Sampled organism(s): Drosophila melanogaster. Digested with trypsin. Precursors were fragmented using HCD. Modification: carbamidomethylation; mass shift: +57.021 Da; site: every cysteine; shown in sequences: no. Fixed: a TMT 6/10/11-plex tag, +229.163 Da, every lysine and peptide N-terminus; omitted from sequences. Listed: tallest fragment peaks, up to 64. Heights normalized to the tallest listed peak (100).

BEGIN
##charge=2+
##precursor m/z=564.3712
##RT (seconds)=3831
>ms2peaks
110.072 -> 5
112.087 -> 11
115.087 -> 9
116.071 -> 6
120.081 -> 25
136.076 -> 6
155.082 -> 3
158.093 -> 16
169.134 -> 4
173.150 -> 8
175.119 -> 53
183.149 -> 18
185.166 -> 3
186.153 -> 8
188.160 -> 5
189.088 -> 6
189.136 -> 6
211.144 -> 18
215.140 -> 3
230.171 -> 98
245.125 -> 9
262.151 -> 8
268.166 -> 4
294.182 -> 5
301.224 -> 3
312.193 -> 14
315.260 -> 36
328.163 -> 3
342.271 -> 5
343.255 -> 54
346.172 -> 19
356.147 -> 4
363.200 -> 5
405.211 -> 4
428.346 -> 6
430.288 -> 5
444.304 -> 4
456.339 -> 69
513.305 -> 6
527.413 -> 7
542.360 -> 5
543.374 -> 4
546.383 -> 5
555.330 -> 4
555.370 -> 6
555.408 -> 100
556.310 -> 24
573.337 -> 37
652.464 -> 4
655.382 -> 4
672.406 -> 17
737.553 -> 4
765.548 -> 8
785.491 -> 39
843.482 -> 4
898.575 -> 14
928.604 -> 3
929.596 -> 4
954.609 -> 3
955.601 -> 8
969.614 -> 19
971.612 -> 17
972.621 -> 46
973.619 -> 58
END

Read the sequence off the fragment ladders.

Given a precursor m/z of 564.3712 and a charge of 2+, the neutral mass equals 1126.728 Da.

y series, read from the C-terminus, starting from water plus a proton (19.018):
y1 175.119: +156.101 = R
y2 262.151: +87.032 = S
y3 363.200: +101.049 = T
y5 573.337: +210.137 = a gap, perhaps L/I + P
y6 672.406: +99.069 = V
y7 785.491: +113.085 = L/I
End of the y ladder to MH+: 342.24 = L/I with the terminal +229.16

With a proton (1.007) as the starting point, the b ladder from the N-terminus reads:
b1 343.255: +342.248 = L/I with the terminal +229.16
b2 456.339: +113.084 = L/I
b3 555.408: +99.069 = V
b4 652.464: +97.056 = P
b5 765.548: +113.084 = L/I
Between the last b ion and the whole peptide (MH+ - H2O): 344.18 = an unresolved gap

Peptide matched to the spectrum: IIVPITSR, computed mass 1126.728 Da. Note that the steps do not separate L from I.

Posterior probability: 0.99
Peak annotations: 175.119: y_1, 262.151: y_2, 363.200: y_3, 573.337: y_5, 672.406: y_6, 785.491: y_7, 343.255: b_1, 456.339: b_2, 555.408: b_3, 652.464: b_4, 765.548: b_5, 158.093: y_1-NH3, 245.125: y_2-NH3, 346.172: y_3-NH3, 555.330: y_5-H2O, 556.310: y_5-NH3, 655.382: y_6-NH3, 315.260: a_1, 428.346: a_2, 527.413: a_3, 737.553: a_5, 555.370: prec-H2O 2+, 183.149: int PI-CO, 189.088: int TS, 211.144: int PI, 215.140: int IT, 294.182: int PIT-H2O, 312.193: int PIT, 112.087: Imm-R-NH3, 230.171: whole tag